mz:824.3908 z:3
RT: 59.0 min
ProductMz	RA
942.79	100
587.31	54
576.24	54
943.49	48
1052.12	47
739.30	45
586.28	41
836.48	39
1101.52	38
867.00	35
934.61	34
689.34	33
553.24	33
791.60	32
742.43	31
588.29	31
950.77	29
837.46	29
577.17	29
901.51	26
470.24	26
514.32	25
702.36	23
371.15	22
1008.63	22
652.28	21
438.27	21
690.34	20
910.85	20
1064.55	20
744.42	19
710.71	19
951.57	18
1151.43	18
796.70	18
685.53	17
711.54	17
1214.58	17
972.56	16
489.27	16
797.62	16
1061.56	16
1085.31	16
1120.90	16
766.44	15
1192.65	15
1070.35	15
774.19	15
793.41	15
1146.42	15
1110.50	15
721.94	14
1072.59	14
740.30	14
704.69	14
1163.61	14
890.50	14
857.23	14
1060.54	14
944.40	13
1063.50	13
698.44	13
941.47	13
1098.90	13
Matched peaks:
ion	m/z
y15^2	942.79
b6	587.31
y17^2	1052.12
y6	739.30
b10 or y18^2	1101.52
b15^2	867.00
y4	553.24
b16-H2O^2	901.51
y16^2 or b18-H2O^2	1008.63
y5	652.28
y3	438.27
b11	1214.58
b9	972.56
y9	1110.50
y6+i	740.30
b19^2	1098.90
Putative IDs: {"VAVVSMPC(cam)QELFDQQSVDYQK": "firm"}
Mods: carbamidomethylation on C8
Calculated mass: 2470.1508 Da
Precursor error: -0.1 ppm
Intensity explained: 33%
Backbone bonds with an ion: 10 of 20
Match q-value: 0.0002
Protein: Transketolase (TCDM_07253, V5BF33)
Neutral mass: 2470.151 Da

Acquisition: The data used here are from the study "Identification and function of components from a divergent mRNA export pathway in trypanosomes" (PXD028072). Sample species: Trypanosoma cruzi Dm28c. The sample: strain: Dm28c; genotype: wild type. Enzyme used for proteolysis: trypsin. Measurements were performed with LTQ Orbitrap XL ETD as the instrument. Fragment m/z values are accurate only to about 0.5.